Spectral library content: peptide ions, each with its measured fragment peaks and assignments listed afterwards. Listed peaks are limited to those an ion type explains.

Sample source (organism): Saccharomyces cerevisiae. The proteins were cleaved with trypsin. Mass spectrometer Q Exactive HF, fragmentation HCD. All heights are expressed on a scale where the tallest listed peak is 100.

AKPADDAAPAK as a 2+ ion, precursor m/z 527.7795
129.102|100% "y1-H2O"
130.087|6% "y1-NH3"
141.102|6% "int(PA-CO)"
147.113|10% "y1"
169.097|7% "int(PA)"
183.113|3% "b2-NH3"
200.139|15% "b2"
218.151|2% "y2"
284.123|6% "int(PAD)"
297.193|2% "b3"
315.203|19% "y3"
386.240|4% "y4"
399.152|6% "int(PADD)"
428.214|35% "y9(2+)"
457.274|5% "y5"
470.188|4% "int(PADDA)"
492.265|3% "y10(2+)"
541.225|11% "int(PADDAA)"
572.304|3% "y6"
687.332|10% "y7"
758.367|9% "y8"
855.421|48% "y9"
Probability: 99%

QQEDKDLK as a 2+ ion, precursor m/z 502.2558
129.102|95% "y1-H2O"
130.086|39% "y1-NH3"
147.113|69% "y1"
239.114|9% "b2-H2O"
240.098|27% "b2-NH3"
242.187|11% "y2-H2O"
244.129|8% "int(DK)"
260.197|100% "y2"
363.656|7% "b6-H2O(2+)"
375.224|13% "y3"
483.184|18% "b4-H2O"
488.197|8% "int(EDKD)"
493.252|64% "precursor-H2O(2+)"
493.746|52% "precursor-NH3(2+)"
611.280|7% "b5-H2O"
618.346|17% "y5"
726.305|35% "b6-H2O"
727.291|72% "b6-NH3"
729.382|10% "y6-H2O"
744.319|7% "b6"
747.388|27% "y6"
839.391|12% "b7-H2O"
857.404|8% "b7"
Probability: 99%

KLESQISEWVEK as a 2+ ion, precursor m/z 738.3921
129.102|100% "y1-H2O"
130.087|19% "y1-NH3"
147.113|21% "y1"
159.092|23% "immonium W"
242.187|11% "b2"
258.145|26% "y2-H2O"
276.156|20% "y2"
375.224|10% "y3"
561.308|17% "y4"
777.377|15% "y6"
890.460|9% "y7"
915.486|13% "b8"
1101.556|14% "b9"
1105.560|13% "y9"
1234.609|20% "y10"
1347.673|9% "y11"
Probability: 99%

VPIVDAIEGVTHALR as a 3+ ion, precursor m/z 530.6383
169.134|22% "a2"
175.119|11% "y1"
183.149|75% "int(PI-CO)"
185.165|14% "int(IV-CO)"
197.129|24% "b2"
211.144|41% "int(PI)"
213.160|7% "int(IV)"
215.103|13% "int(VD)"
286.139|32% "int(VDA)"
299.176|13% "y5(2+)"
300.156|10% "int(DAI)"
310.213|18% "b3"
328.189|8% "int(IVD)"
359.241|18% "y3"
377.224|14% "y7(2+)"
399.225|14% "int(IVDA)"
425.240|10% "int(PIVD)"
432.740|9% "y8-H2O(2+)"
441.744|12% "y8(2+)"
496.294|32% "y4"
497.615|30% "y14(3+)"
533.803|14% "y10(2+)"
591.317|25% "y11(2+)"
595.349|7% "b6"
597.347|49% "y5"
640.851|56% "y12(2+)"
696.417|10% "y6"
697.395|15% "y13(2+)"
753.437|77% "y7"
864.471|8% "y8-H2O"
882.479|100% "y8"
995.562|24% "y9"
1066.595|12% "y10"
1181.629|27% "y11"
Probability: 99%